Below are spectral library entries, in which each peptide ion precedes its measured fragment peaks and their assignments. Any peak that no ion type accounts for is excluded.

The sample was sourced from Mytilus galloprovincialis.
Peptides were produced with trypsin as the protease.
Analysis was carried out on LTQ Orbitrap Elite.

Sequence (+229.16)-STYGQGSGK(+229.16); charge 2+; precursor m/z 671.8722
230.17 100 tag ion
289.21 15 a1
317.20 25 b1
376.28 11 y1
390.26 17 a2
418.25 17 b2
433.30 13 y2
553.32 19 a3
577.35 28 y4
581.32 18 b3
638.33 20 b4
705.41 12 y5
738.40 13 a5
762.43 25 y6
766.39 21 b5
823.41 11 b6
925.49 22 y7
1026.54 24 y8
Posterior probability: 99%

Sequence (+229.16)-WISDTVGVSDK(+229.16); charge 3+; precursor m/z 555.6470
230.17 44 tag ion
376.28 36 y1
416.25 20 b1
491.30 17 y2
529.33 12 b2
578.33 93 y3
731.39 100 b4
734.42 46 y5
804.44 15 a5
814.43 22 b5-H2O
832.44 61 b5
988.53 43 b7
Posterior probability: 99%

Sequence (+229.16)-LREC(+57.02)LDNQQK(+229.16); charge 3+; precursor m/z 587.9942
101.07 6 immonium Q
133.04 14 immonium C(cam)
230.17 100 tag ion
315.26 9 a1
343.25 12 b1
376.28 56 y1
482.33 8 b2-NH3
487.31 13 y2-NH3
504.33 25 y2
611.37 28 b3-NH3
615.36 11 y3-NH3
632.39 11 y3
746.43 18 y4
771.40 31 b4-NH3
788.43 8 b4
861.46 10 y5
999.51 25 b6-NH3
1016.53 16 b6
1113.56 8 b7-NH3
1130.57 14 b7
Posterior probability: 99%

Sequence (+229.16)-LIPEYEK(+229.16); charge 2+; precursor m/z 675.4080
136.08 3 immonium Y
230.17 87 tag ion
315.26 38 a1
343.25 92 b1
376.28 26 y1
390.16 4 int(PEY)
428.34 14 a2
456.34 37 b2
505.32 15 y2
519.21 4 int(PEYE)
654.44 2 a4
668.38 23 y3
682.43 8 b4
797.43 12 y4
845.49 3 b5
894.48 100 y5
974.54 3 b6
1007.56 12 y6
Posterior probability: 99%